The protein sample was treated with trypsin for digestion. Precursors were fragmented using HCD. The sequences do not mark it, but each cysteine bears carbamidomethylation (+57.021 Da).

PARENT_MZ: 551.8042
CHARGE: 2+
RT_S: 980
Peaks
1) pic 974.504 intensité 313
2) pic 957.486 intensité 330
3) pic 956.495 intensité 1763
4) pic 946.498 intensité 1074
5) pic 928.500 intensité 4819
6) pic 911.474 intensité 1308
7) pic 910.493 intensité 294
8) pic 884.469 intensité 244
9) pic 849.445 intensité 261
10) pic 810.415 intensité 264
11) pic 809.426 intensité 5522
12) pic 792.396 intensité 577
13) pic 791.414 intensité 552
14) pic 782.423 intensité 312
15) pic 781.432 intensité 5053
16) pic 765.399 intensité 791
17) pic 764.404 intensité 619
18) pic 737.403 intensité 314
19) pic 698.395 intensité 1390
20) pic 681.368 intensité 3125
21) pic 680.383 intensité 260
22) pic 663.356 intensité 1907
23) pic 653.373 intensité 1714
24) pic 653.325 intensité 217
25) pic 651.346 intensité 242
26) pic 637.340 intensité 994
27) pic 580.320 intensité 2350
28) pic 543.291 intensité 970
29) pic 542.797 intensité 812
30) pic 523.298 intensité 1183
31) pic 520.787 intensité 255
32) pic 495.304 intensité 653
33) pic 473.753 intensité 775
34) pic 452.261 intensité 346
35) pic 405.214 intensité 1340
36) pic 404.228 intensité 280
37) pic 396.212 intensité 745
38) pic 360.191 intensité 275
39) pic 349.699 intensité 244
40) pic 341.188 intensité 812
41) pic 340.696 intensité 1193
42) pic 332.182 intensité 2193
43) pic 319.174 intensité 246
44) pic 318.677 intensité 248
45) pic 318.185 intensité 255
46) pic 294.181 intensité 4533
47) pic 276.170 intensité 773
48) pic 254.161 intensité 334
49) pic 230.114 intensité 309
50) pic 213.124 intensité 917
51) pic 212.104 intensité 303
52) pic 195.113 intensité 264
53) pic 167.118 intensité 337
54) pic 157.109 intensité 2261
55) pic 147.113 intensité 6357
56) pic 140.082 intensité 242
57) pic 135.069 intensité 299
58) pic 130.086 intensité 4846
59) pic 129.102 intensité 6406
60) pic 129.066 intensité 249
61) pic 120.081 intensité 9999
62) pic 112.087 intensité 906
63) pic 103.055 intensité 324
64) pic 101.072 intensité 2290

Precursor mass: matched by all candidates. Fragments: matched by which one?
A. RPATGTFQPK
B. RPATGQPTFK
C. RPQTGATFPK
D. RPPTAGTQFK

D; RPPTAGTQFK. b and y ions matched to peaks: 6 for A, 9 for B, 6 for C and 15 for D.

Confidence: 0.99
Matched peaks:
m/z 147.113: y(1)
m/z 294.181: y(2)
m/z 651.346: y(6)
m/z 849.445: y(8)
m/z 946.498: y(9)
m/z 473.753: y(9)^2+
m/z 254.161: b(2)
m/z 452.261: b(4)
m/z 523.298: b(5)
m/z 580.320: b(6)
m/z 681.368: b(7)
m/z 341.188: b(7)^2+
m/z 809.426: b(8)
m/z 405.214: b(8)^2+
m/z 956.495: b(9)
m/z 129.102: y(1)-H2O
m/z 130.086: y(1)-NH3
m/z 276.170: y(2)-H2O
m/z 404.228: y(3)-H2O
m/z 663.356: b(7)-H2O
m/z 332.182: b(7)-H2O^2+
m/z 791.414: b(8)-H2O
m/z 792.396: b(8)-NH3
m/z 396.212: b(8)-H2O^2+
m/z 495.304: a(5)
m/z 653.373: a(7)
m/z 781.432: a(8)
m/z 928.500: a(9)
m/z 542.797: parent-H2O^2+
m/z 543.291: parent-NH3^2+
m/z 129.066: internal-AG
m/z 167.118: internal-PP-CO
m/z 195.113: internal-PP
m/z 212.104: internal-TQ-H2O
m/z 230.114: internal-TQ
m/z 101.072: imm Q
m/z 112.087: imm R-NH3
m/z 120.081: imm F